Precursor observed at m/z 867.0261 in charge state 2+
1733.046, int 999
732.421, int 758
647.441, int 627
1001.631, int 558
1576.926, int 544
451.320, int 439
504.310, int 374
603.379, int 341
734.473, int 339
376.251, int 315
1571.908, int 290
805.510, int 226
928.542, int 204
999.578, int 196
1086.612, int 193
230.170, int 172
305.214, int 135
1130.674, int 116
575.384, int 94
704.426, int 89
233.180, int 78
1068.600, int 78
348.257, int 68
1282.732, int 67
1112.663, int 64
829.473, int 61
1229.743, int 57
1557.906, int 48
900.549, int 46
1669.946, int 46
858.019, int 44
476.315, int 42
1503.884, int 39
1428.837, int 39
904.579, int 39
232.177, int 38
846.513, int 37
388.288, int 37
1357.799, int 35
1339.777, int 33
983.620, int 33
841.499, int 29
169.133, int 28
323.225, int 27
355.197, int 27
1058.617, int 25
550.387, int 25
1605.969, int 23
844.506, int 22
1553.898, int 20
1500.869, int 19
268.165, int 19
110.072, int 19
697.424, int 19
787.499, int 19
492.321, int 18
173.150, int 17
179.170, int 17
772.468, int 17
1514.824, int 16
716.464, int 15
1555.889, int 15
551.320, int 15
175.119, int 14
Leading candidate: (+304.21)-AQVEPVASPVK(+304.21) 0.99
Formula: C66[13C]14H135N15[15N]4O22
Monoisotopic mass: 1732.0380 Da
Share of listed intensity explained: 80%
Protein match: Plectin isoform X1 (LOC103048428, A0A9F3QTW4)
Species: Python bivittatus
Residues the ladder does not order: none
Matched peaks: 1733.05 precursor | 732.42 b4 | 647.44 y3 | 1001.63 y7 | 451.32 y1 | 504.31 b2 | 603.38 b3 | 734.47 y4 | 376.25 b1 | 805.51 y5 | 928.54 b6 | 999.58 b7 | 1086.61 b8 | 305.21 tag ion | 1130.67 y8 | 575.38 a3 | 704.43 a4 | 1068.60 b8-H2O | 348.26 a1 | 1282.73 b10 | 1112.66 y8-H2O | 829.47 b5 | 1229.74 y9 | 900.55 a6 | 858.02 precursor-H2O++ | 476.32 a2 | 904.58 y6 | 1357.80 y10 | 983.62 y7-H2O | 355.20 internal-PVAS | 1058.62 a8 | 550.39 y2 | 268.17 internal-PVA | 787.50 y5-H2O | 716.46 y4-H2O | 551.32 internal-PVASPV

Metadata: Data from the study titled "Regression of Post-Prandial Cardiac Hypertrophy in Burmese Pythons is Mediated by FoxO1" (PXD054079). Source organism: Python bivittatus. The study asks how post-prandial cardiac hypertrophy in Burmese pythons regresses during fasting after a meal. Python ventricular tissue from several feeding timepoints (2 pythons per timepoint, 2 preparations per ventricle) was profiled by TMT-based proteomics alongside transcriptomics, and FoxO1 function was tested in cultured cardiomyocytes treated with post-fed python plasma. Experimental condition: material: heart ventricle tissue; mixed: pooled feeding timepoints (TMT multiplex). Digestion enzyme: trypsin. MS used: Q Exactive HF-X. Peaks come from MaxQuant's processed lists, in which most multiply charged fragments are given as 1+.